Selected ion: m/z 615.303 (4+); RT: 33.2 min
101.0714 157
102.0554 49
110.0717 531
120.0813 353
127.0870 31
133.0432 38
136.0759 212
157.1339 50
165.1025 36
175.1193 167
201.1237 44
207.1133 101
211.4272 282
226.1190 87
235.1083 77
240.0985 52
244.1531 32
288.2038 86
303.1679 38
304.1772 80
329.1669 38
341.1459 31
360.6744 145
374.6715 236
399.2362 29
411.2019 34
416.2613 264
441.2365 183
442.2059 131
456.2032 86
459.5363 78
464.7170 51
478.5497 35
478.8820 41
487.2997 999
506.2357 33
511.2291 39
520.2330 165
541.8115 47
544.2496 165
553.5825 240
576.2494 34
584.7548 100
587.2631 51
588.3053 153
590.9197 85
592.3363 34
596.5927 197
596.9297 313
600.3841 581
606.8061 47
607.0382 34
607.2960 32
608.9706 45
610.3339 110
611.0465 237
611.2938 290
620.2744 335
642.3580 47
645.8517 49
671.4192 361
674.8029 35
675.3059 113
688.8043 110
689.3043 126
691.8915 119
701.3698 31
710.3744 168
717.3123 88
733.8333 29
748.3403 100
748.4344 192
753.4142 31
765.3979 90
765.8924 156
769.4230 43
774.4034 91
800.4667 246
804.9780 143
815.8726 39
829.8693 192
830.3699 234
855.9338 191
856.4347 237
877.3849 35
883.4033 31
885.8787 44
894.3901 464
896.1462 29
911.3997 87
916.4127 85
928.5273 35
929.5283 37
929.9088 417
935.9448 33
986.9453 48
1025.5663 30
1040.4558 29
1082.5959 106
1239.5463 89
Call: FRHFC[Carbamidomethyl]YQEAHGPQEALAQLR
Reliability: very strong, 99%
Intensity explained: 79%
Protein match: PiggyBac transposable element-derived protein 1 (PGBD1, Q96JS3)
Location: 47-66
Taxon: Homo sapiens
Residues whose order the peaks leave open: F1-R2
Labelled peaks: 101.0714 immonium Q, 102.0554 immonium E, 110.0717 immonium H, 120.0813 immonium F, 133.0432 immonium C(cam), 136.0759 immonium Y, 175.1193 y1, 226.1190 internal PQ, 244.1531 y4 2+, 288.2038 y2, 304.1772 b2, 374.6715 b5 2+, 399.2362 y3-NH3, 416.2613 y3, 441.2365 b3, 456.2032 b6 2+, 459.5363 b10 3+, 478.5497 b11 3+, 478.8820 b11 3+ M+1, 487.2997 y4, 511.2291 b7-H2O 2+, 520.2330 b7 2+, 553.5825 b13 3+, 584.7548 b8 2+, 588.3053 b4, 596.5927 b14 3+, 596.9297 b14 3+ M+1, 600.3841 y5, 610.3339 y11 2+, 611.0465 precursor-NH3 4+, 611.2938 precursor-NH3 4+ M+1, 620.2744 b9 2+, 645.8517 y12 2+, 671.4192 y6, 688.8043 b10 2+, 689.3043 b10 2+ M+1, 701.3698 y13-H2O 2+, 710.3744 y13 2+, 717.3123 b11 2+, 748.3403 b5, 765.3979 y14-H2O 2+, 765.8924 y14-NH3 2+, 774.4034 y14 2+, 800.4667 y7, 829.8693 b13 2+, 830.3699 b13 2+ M+1, 855.9338 y15 2+, 856.4347 y15 2+ M+1, 883.4033 a6, 885.8787 b14-NH3 2+, 894.3901 b14 2+, 911.3997 b6, 928.5273 y8, 929.5283 y8 M+1, 929.9088 b15 2+, 935.9448 y16 2+, 1025.5663 y9, 1082.5959 y10, 1239.5463 b9

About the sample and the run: The sample was prepared from Homo sapiens. Recorded for this sample: strain: U2OS; material: cells; method: Q Exactive HF; fraction: F6. Proteins were proteolysed with trypsin. MS/MS fragmentation: HCD.